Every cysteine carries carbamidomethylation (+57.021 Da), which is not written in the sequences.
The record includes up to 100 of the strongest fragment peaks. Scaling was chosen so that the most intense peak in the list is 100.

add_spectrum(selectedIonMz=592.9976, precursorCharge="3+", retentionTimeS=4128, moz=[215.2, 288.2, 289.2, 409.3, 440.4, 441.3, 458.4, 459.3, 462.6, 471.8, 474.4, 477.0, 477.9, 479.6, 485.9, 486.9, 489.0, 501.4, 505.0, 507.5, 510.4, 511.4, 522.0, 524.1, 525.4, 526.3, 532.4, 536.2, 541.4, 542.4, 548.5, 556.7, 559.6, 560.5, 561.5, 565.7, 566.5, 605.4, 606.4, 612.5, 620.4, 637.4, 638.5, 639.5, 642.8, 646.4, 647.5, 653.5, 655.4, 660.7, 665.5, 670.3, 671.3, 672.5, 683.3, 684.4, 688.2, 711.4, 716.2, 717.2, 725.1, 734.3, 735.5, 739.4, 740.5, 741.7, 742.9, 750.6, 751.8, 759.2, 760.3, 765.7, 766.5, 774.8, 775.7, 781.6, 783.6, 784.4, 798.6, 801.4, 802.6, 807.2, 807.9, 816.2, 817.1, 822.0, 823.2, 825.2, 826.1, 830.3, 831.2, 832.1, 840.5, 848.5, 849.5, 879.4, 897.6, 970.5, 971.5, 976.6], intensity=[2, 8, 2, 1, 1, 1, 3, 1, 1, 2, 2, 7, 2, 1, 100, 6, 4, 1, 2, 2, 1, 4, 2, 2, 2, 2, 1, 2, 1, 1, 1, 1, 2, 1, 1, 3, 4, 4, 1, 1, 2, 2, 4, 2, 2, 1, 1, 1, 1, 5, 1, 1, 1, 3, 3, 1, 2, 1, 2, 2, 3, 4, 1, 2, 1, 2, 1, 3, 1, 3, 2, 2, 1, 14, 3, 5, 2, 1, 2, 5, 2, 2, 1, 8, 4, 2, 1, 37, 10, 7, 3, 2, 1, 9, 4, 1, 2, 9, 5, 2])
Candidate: KTVEETIKNEFPTLK (0.99)
Modified residues: none
Elemental formula: C80H133N19O26
Precursor mass error: +2.3 ppm
Bond coverage: 7 of 14
Annotated peaks: 489.0: y8^2+, 605.4: y5, 606.4: y5 M+1, 725.1: y12^2+, 734.3: y6, 735.5: y6 M+1, 774.8: y13^2+, 801.4: b7, 802.6: b7 M+1, 816.2: b14^2+ or y14-H2O^2+, 825.2: y14^2+, 848.5: y7, 849.5: y7 M+1, 976.6: y8

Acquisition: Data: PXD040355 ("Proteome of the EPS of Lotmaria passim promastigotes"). Recorded for this sample: organism: Lotmaria passim; material: extracellular polymeric substances with extracellular vesicles from promastigotes; time: late-log phase; extract: 100,000 x g ultracentrifugation pellet, in-gel trypsin digest. The protease here was trypsin. Peptides were fragmented with CID and the spectra were recorded on LTQ Orbitrap Velos. Fragment masses are of low resolution, good to about 0.5 m/z.